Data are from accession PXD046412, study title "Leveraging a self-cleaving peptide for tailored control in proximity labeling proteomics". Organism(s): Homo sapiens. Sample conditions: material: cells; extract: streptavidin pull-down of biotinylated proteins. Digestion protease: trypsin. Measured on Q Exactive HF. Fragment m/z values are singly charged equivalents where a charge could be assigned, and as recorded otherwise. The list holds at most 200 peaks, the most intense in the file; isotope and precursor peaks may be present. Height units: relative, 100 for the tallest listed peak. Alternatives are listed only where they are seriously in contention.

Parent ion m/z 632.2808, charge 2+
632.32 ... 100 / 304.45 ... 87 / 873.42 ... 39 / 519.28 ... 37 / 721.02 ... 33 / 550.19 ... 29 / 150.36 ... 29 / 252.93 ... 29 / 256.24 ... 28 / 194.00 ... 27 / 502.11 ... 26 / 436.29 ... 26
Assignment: NM[Oxidation]EPEQPSTSK - 60% or something unlisted - 40%
Precursor neutral mass: 1262.547 Da
Fragment matches: y5 at 519.28, y8 at 873.42